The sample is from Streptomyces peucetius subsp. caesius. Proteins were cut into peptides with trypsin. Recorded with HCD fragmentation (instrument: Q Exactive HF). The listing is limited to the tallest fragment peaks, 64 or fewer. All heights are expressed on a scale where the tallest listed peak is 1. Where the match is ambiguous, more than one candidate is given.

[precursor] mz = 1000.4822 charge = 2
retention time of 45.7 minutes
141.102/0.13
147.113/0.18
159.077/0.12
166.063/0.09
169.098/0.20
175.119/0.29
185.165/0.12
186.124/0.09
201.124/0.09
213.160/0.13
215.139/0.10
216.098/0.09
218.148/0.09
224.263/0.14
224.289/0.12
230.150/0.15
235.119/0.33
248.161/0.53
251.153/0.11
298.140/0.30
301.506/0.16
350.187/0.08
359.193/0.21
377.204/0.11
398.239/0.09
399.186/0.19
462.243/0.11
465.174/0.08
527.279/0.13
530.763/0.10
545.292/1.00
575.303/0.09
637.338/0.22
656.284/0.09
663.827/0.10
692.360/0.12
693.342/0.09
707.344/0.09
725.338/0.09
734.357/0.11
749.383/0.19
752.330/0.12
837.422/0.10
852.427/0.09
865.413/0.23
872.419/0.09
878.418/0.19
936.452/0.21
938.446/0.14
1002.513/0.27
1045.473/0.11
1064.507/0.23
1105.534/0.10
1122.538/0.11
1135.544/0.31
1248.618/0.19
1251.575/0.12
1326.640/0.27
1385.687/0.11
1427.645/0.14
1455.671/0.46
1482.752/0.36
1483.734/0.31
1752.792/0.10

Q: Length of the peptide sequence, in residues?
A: The peptide has 19 residues.

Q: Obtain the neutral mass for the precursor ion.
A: Neutral mass = 2 × (m/z − 1.00728) = 1998.950 Da.

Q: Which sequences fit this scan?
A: SAGNTSPHLAWEGFPAETK, secure, 99%

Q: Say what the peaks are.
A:
| m/z | ion |
|---|---|
| 141.102 | PA-CO internal |
| 147.113 | y(1) |
| 159.077 | b(2) |
| 169.098 | PA internal |
| 216.098 | b(3) |
| 230.150 | y(2)-H2O |
| 235.119 | PH internal |
| 248.161 | y(2) |
| 251.153 | HL internal |
| 298.140 | PAE internal |
| 359.193 | y(3)-H2O |
| 377.204 | y(3) |
| 399.186 | PAET internal |
| 527.279 | y(5)-H2O |
| 545.292 | y(5) |
| 692.360 | y(6) |
| 693.342 | y(12) 2+ |
| 734.357 | PHLAWE internal |
| 749.383 | y(7) |
| 752.330 | b(8) |
| 837.422 | a(9) |
| 865.413 | b(9) |
| 878.418 | y(8) |
| 936.452 | b(10) |
| 1064.507 | y(9) |
| 1122.538 | b(11) |
| 1135.544 | y(10) |
| 1248.618 | y(11) |
| 1251.575 | b(12) |
| 1385.687 | y(12) |
| 1455.671 | b(14) |
| 1482.752 | y(13) |
| 1752.792 | b(17) |

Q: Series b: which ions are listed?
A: b2, b3, b8, b9, b10, b11, b12, b14 and b17.